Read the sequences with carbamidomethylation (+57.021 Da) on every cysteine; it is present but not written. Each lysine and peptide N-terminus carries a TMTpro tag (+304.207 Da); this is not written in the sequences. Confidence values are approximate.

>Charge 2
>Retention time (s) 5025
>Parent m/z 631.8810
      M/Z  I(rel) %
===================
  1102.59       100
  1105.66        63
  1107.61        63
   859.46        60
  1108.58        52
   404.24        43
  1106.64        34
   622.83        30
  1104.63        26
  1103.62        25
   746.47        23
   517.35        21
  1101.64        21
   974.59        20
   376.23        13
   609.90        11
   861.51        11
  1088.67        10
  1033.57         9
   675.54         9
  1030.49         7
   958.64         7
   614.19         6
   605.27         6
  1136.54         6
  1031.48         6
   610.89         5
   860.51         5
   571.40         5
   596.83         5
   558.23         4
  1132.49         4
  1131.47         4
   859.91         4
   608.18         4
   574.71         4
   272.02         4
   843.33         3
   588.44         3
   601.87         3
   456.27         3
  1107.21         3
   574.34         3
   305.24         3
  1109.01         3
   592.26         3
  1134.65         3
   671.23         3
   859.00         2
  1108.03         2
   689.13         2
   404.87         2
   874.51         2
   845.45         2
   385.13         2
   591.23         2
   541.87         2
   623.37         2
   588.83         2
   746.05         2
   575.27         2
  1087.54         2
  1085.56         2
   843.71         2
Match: VLGTWLGGR, confident, 99%
Elemental formula: C52[13C]7H96N14[15N]2O14 | Error: +0.6 ppm | Explained intensity: 31% | Backbone bonds with an ion: 7 of 8 | Protein: Exoenzymes regulatory protein AepA in lipid-linked oligosaccharide synthesis cluster (KY5_0439c, A0A291Q1R6) | Species: Streptomyces formicae
Assigned peaks:
376.23,a1
385.13,y4-NH3
404.24,b1
517.35,b2
574.34,b3
588.44,y5
622.83,p-H2O^2
675.54,b4
746.47,y7
859.46,y8
861.51,b5
974.59,b6
1088.67,b8

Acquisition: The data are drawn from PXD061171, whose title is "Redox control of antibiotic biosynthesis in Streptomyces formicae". Species sampled: Streptomyces formicae. Sample details: material: whole-cell biomass; medium: SFM agar; time: 5 days growth. Proteins were subjected to digestion with trypsin. The peptide ions were fragmented by CID; the mass spectrometer was Orbitrap Eclipse. Fragment m/z values are accurate only to about 0.5.